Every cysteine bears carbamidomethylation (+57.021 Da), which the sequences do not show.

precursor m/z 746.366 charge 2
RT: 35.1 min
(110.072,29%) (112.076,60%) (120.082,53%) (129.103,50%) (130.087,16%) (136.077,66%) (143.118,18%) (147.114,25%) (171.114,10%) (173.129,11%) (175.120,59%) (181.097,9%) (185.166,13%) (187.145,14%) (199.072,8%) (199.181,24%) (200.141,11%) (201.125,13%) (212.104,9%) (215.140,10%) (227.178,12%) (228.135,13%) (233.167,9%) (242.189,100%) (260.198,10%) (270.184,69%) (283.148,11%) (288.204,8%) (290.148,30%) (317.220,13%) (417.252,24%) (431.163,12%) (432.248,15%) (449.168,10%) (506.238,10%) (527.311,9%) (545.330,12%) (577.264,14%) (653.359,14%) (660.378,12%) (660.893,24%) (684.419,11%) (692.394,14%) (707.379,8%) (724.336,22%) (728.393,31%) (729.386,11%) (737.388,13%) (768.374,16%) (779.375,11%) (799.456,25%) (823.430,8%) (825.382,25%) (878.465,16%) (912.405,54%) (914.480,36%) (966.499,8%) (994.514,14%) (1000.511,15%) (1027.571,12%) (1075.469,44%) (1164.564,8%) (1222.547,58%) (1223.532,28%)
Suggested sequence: K[Formyl]LFYSTFATDDR [moderate, 80%]
Observed mass: 1490.717 Da
Fragment ions: 120.082 Imm-F | 129.103 a1 | 136.077 Imm-Y | 175.120 y1 | 242.189 a2 | 270.184 b2 | 290.148 y2 | 417.252 b3 | 577.264 y5 | 724.336 y6 | 825.382 y7 | 912.405 y8 | 1075.469 y9 | 1222.547 y10

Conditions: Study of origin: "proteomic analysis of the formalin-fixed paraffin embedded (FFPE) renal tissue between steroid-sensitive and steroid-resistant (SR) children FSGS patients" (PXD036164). The origin of the sample is Homo sapiens. The sample: material: kidney biopsy, formalin-fixed paraffin-embedded; clinical group: focal segmental glomerulosclerosis (children). enzyme=trypsin. The spectra come from Q Exactive HF, and fragmentation was by HCD.